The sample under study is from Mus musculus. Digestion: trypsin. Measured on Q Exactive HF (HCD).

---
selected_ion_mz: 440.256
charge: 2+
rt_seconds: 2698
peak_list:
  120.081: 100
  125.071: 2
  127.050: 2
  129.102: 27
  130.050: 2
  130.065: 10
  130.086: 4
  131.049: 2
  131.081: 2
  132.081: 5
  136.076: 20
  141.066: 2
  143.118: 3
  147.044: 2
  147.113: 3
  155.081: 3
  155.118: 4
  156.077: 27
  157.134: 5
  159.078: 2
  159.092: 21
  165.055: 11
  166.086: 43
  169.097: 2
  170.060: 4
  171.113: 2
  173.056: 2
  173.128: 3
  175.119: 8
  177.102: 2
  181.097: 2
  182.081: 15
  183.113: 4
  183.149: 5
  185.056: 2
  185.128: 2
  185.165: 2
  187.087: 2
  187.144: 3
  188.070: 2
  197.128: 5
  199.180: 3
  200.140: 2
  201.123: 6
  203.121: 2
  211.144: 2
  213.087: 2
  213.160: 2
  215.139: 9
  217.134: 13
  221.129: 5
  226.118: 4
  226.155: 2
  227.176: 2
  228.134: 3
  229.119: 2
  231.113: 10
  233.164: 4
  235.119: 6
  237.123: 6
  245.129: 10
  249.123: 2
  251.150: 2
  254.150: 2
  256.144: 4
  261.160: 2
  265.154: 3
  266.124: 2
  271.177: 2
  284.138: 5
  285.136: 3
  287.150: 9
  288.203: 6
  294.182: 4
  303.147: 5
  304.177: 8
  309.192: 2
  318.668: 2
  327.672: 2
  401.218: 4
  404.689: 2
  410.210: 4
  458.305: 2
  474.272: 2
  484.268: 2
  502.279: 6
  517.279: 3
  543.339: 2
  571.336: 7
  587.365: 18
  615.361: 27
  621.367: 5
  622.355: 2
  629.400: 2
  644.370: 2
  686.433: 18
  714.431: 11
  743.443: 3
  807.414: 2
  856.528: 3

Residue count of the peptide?
7 residues long.

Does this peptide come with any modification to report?
Negative.

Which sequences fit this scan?
FRPTLVF
Probability correct: 0.90

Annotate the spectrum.
120.081 [immonium F]; 166.086 [y1]; 265.154 [y2]; 287.150 [b2-NH3]; 304.177 [b2]; 484.268 [b4-H2O]; 502.279 [b4]; 587.365 [a5]; 615.361 [b5]; 686.433 [a6]; 714.431 [b6]